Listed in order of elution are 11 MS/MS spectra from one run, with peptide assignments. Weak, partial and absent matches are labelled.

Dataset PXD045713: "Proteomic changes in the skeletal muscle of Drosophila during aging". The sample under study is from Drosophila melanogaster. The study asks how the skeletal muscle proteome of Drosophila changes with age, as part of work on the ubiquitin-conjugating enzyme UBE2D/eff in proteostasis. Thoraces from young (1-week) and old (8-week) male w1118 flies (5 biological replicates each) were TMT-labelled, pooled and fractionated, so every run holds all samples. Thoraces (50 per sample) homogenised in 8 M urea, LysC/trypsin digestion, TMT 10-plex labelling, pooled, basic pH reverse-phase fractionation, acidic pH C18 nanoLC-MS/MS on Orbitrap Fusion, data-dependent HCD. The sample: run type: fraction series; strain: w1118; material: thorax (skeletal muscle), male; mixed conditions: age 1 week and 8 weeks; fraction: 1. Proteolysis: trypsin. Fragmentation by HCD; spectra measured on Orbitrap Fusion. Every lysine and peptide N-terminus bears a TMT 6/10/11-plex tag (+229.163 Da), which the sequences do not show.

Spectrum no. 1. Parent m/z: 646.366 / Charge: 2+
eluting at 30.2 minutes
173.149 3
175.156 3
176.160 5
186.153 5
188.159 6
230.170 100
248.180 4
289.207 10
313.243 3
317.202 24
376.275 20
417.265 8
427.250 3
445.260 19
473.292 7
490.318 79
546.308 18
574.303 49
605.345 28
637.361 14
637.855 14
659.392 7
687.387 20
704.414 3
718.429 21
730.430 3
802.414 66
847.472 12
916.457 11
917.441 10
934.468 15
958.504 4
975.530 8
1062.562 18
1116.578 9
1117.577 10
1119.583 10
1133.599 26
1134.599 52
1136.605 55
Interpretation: SQEIDNK (90%); SQELDNK (10%)
Leucine and isoleucine cannot be told apart here.
Assignments for the leading candidate:
- 376.275: y1+
- 490.318: y2+
- 605.345: y3+
- 718.429: y4+
- 847.472: y5+
- 975.530: y6+
- 317.202: b1+
- 445.260: b2+
- 574.303: b3+
- 687.387: b4+
- 802.414: b5+
- 916.457: b6+
- 473.292: y2-NH3+
- 958.504: y6-NH3+
- 427.250: b2-H2O+
- 289.207: a1+
- 417.265: a2+
- 546.308: a3+
- 659.392: a4+
- 637.361: precursor-H2O++
- 637.855: precursor-NH3++
- 230.170: tag ion

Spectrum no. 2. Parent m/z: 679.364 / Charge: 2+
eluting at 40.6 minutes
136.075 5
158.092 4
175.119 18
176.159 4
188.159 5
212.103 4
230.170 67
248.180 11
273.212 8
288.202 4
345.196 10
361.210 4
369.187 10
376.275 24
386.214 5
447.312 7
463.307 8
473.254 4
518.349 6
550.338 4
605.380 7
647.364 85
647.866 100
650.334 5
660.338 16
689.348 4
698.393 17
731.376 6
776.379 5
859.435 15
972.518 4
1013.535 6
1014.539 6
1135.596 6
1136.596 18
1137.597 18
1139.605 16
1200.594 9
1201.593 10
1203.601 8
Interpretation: MSSAM[Oxidation]SAAK (80%); M[Oxidation]SSAMSAAK (10%)
The fragments leave the site open.
Assignments for the leading candidate:
- 376.275: y1+
- 447.312: y2+
- 518.349: y3+
- 605.380: y4+
- 361.210: b1+
- 689.348: b5-CH4SO+
- 776.379: b6-CH4SO+
- 647.364: precursor-CH4SO++
- 230.170: tag ion
- 647.866: precursor-CH4SO++ isotope

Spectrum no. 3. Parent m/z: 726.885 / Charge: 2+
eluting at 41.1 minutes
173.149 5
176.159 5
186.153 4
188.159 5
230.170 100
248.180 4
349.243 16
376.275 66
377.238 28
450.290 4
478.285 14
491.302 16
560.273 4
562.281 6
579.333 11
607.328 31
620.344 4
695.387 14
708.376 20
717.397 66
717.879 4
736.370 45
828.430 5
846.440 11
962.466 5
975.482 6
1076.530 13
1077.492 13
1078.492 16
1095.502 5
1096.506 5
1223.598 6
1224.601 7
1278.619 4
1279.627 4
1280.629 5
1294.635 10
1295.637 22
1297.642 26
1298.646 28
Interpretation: FTEEPEDK (99%)
Assignments:
- 376.275: y1+
- 491.302: y2+
- 620.344: y3+
- 717.397: y4+
- 846.440: y5+
- 975.482: y6+
- 1076.530: y7+
- 377.238: b1+
- 478.285: b2+
- 607.328: b3+
- 736.370: b4+
- 962.466: b6+
- 1077.492: b7+
- 828.430: y5-H2O+
- 349.243: a1+
- 450.290: a2+
- 579.333: a3+
- 708.376: a4+
- 717.879: precursor-H2O++
- 230.170: tag ion
- 1078.492: b7+ isotope

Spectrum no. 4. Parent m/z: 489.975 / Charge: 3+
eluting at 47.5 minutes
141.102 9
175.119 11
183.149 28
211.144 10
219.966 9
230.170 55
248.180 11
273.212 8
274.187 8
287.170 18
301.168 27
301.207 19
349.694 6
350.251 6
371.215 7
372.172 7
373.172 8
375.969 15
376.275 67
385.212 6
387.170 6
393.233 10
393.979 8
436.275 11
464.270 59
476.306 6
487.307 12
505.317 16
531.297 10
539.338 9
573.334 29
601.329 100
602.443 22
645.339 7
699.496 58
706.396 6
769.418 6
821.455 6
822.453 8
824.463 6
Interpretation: AYHPAPIIK (99%)
Assignments:
- 376.275: y1+
- 602.443: y3+
- 699.496: y4+
- 350.251: y4++
- 301.207: b1+
- 464.270: b2+
- 601.329: b3+
- 301.168: b3++
- 349.694: b4++
- 769.418: b5+
- 385.212: b5++
- 273.212: a1+
- 436.275: a2+
- 573.334: a3+
- 183.149: internal-PI-CO
- 211.144: internal-PI
- 230.170: tag ion

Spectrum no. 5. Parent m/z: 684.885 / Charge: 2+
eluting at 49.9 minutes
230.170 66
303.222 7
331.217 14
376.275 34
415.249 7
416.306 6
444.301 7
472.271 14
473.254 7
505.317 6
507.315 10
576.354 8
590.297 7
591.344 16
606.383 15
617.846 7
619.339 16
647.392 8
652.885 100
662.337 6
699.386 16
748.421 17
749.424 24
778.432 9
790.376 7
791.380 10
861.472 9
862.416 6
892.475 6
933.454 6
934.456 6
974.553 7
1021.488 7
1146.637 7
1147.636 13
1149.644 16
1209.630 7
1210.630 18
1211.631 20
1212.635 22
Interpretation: TLM[Oxidation]GDVMK (99%)
Assignments:
- 376.275: y1+
- 507.315: y2+
- 606.383: y3+
- 778.432: y5+
- 331.217: b1+
- 444.301: b2+
- 861.472: y6-CH4SO+
- 974.553: y7-CH4SO+
- 699.386: b5-CH4SO+
- 303.222: a1+
- 416.306: a2+
- 652.885: precursor-CH4SO++
- 230.170: tag ion
Likely co-fragmented peptide: SGSEAEAASPTALAAEK, charge 3, m/z 683.37; its peaks: y2+ 505.317, y3+ 576.354, b4+ 590.297, y4+ 647.392, b6+ 790.376

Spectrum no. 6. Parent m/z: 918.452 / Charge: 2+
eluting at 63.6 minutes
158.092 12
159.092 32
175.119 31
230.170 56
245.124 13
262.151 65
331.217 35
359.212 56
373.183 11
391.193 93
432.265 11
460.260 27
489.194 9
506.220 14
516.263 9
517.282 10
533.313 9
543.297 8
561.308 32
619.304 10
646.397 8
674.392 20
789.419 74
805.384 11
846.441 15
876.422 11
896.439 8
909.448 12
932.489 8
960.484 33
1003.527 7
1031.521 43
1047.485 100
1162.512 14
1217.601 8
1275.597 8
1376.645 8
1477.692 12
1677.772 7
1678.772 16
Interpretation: ETTLDGNAWLDESR (99%)
Assignments:
- 175.119: y1+
- 262.151: y2+
- 391.193: y3+
- 506.220: y4+
- 619.304: y5+
- 805.384: y6+
- 876.422: y7+
- 1047.485: y9+
- 1162.512: y10+
- 1275.597: y11+
- 1376.645: y12+
- 1477.692: y13+
- 359.212: b1+
- 460.260: b2+
- 561.308: b3+
- 674.392: b4+
- 789.419: b5+
- 846.441: b6+
- 960.484: b7+
- 1031.521: b8+
- 1217.601: b9+
- 158.092: y1-NH3+
- 245.124: y2-NH3+
- 373.183: y3-H2O+
- 489.194: y4-NH3+
- 543.297: b3-H2O+
- 331.217: a1+
- 432.265: a2+
- 533.313: a3+
- 646.397: a4+
- 932.489: a7+
- 1003.527: a8+
- 909.448: precursor-H2O++
- 159.092: immonium W
- 230.170: tag ion

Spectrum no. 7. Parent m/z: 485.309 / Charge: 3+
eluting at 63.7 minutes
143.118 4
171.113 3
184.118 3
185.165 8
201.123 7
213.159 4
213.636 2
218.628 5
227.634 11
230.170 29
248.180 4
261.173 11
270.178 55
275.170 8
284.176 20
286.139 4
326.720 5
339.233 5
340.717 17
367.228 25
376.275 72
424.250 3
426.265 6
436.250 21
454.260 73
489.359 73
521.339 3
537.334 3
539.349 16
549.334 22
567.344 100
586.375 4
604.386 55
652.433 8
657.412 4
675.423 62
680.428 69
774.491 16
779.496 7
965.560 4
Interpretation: HSILVADLK (99%)
Assignments:
- 376.275: y1+
- 489.359: y2+
- 604.386: y3+
- 675.423: y4+
- 774.491: y5+
- 367.228: b1+
- 184.118: b1++
- 454.260: b2+
- 227.634: b2++
- 567.344: b3+
- 284.176: b3++
- 680.428: b4+
- 340.717: b4++
- 779.496: b5+
- 965.560: b7+
- 586.375: y3-H2O+
- 657.412: y4-H2O+
- 436.250: b2-H2O+
- 218.628: b2-H2O++
- 549.334: b3-H2O+
- 275.170: b3-H2O++
- 339.233: a1+
- 426.265: a2+
- 539.349: a3+
- 652.433: a4+
- 143.118: internal-VA-CO
- 171.113: internal-VA
- 185.165: internal-LV-CO
- 201.123: internal-SI
- 213.159: internal-LV
- 286.139: internal-VAD
- 230.170: tag ion

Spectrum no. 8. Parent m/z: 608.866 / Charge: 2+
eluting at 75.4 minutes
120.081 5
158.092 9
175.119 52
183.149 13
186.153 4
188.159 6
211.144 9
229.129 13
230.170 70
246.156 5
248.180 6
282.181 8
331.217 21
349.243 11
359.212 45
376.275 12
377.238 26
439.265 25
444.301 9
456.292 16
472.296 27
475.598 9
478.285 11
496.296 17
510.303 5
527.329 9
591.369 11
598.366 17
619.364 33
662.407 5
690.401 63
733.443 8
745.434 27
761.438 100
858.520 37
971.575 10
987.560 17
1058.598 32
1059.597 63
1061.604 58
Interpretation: ELFAAPIAR (99%)
Assignments:
- 175.119: y1+
- 246.156: y2+
- 456.292: y4+
- 527.329: y5+
- 598.366: y6+
- 745.434: y7+
- 858.520: y8+
- 359.212: b1+
- 472.296: b2+
- 619.364: b3+
- 690.401: b4+
- 761.438: b5+
- 971.575: b7+
- 158.092: y1-NH3+
- 229.129: y2-NH3+
- 439.265: y4-NH3+
- 510.303: y5-NH3+
- 331.217: a1+
- 444.301: a2+
- 591.369: a3+
- 662.407: a4+
- 733.443: a5+
- 183.149: internal-PI-CO
- 211.144: internal-PI
- 282.181: internal-API
- 120.081: immonium F
- 230.170: tag ion

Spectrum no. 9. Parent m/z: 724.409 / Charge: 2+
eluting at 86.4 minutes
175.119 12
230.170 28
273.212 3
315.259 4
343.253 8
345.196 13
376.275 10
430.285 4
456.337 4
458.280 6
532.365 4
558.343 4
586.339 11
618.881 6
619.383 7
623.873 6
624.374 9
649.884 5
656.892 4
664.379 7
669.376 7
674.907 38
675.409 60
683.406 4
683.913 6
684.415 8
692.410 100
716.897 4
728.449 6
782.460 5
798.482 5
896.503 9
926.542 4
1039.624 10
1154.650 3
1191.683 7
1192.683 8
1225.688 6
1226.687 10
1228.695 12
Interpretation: DLQM[Oxidation]INISLR (90%)
Assignments:
- 175.119: y1+
- 345.196: b1+
- 458.280: b2+
- 586.339: b3+
- 798.482: y7-CH4SO+
- 926.542: y8-CH4SO+
- 1039.624: y9-CH4SO+
- 669.376: b4-CH4SO+
- 782.460: b5-CH4SO+
- 896.503: b6-CH4SO+
- 430.285: a2+
- 558.343: a3+
- 692.410: precursor-CH4SO++
- 230.170: tag ion

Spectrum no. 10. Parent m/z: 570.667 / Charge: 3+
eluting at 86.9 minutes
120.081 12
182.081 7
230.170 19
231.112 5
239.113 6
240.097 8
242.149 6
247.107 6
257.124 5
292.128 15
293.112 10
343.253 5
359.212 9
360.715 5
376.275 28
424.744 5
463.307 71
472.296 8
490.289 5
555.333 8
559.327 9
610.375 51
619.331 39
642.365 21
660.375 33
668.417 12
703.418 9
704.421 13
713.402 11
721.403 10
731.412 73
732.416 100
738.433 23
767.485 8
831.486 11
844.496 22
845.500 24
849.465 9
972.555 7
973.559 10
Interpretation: ELSTALQQFSK (99%)
Assignments:
- 376.275: y1+
- 463.307: y2+
- 610.375: y3+
- 738.433: y4+
- 490.289: y6++
- 359.212: b1+
- 472.296: b2+
- 559.327: b3+
- 660.375: b4+
- 731.412: b5+
- 844.496: b6+
- 972.555: b7+
- 721.403: y4-NH3+
- 360.715: y4-H2O++
- 849.465: y5-NH3+
- 424.744: y5-H2O++
- 642.365: b4-H2O+
- 713.402: b5-H2O+
- 703.418: a5+
- 242.149: internal-LQ
- 257.124: internal-QQ
- 120.081: immonium F
- 230.170: tag ion
- 845.500: b6+ isotope

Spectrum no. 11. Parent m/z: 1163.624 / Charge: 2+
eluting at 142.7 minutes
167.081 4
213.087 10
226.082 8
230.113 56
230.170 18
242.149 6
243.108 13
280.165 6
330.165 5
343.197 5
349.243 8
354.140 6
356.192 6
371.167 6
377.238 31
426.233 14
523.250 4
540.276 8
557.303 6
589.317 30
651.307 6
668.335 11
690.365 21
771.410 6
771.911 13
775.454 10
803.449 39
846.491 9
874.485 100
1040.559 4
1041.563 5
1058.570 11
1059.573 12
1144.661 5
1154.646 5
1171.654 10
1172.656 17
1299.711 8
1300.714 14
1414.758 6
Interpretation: FPDTLAPSLQNQLSELLPN (99%)
Assignments:
- 230.113: y2+
- 343.197: y3+
- 377.238: b1+
- 589.317: b3+
- 690.365: b4+
- 803.449: b5+
- 874.485: b6+
- 1058.570: b8+
- 1171.654: b9+
- 1299.711: b10+
- 213.087: y2-NH3+
- 1040.559: b8-H2O+
- 349.243: a1+
- 775.454: a5+
- 846.491: a6+
- 242.149: internal-LQ
- 243.108: internal-QN
- 330.165: internal-DTL
- 356.192: internal-LQN
- 371.167: internal-QNQ
- 426.233: internal-PSLQ
- 540.276: internal-PSLQN
- 668.335: internal-PSLQNQ
- 230.170: tag ion
- 1041.563: b8-H2O+ isotope
- 1059.573: b8+ isotope